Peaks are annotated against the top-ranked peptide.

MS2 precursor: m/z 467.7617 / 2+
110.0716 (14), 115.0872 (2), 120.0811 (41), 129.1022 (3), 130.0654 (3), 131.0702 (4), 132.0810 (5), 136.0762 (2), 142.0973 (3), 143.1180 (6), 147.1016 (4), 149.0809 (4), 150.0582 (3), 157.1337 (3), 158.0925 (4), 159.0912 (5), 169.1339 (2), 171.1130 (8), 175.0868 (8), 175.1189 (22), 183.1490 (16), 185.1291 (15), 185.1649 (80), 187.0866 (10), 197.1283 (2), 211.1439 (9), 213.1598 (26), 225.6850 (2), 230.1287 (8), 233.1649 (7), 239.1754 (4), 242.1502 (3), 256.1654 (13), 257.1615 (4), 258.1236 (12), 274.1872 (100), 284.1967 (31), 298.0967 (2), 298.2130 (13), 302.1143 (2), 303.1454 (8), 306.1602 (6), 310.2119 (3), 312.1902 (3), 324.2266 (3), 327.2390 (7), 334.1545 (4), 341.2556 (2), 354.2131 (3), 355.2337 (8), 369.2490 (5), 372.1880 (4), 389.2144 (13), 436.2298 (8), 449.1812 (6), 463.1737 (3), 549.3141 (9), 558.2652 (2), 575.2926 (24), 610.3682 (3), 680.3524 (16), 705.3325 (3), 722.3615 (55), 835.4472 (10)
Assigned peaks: immonium F at 120.0811, y1-NH3 at 158.0925, immonium W at 159.0912, y1 at 175.1189, a2 at 185.1649, b2 at 213.1598, y2-NH3 at 257.1615, y2 at 274.1872, int. WD at 302.1143, int. FW-CO at 306.1602, int. FW at 334.1545, y3-NH3 at 372.1880, y3 at 389.2144, int. FWD at 449.1812, y4-NH3 at 558.2652, y4 at 575.2926, y5-NH3 at 705.3325, y5 at 722.3615, y6 at 835.4472
Rank 1: VLFWDVR
Confidence in the match: confident
Chemical formula: C46H67N11O10; Monoisotopic mass: 933.5072 Da; Mass error: +1.7 ppm; Matched intensity: 57%; Bonds covered: 6 of 6; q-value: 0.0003

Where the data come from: The sample was prepared from Chlamydomonas reinhardtii. Experimental condition: strain: 21gr (CC-1690, mt+); genotype: wild type; material: cilia. Enzyme: trypsin. Instrument used: Q Exactive HF. Fragmentation used: HCD.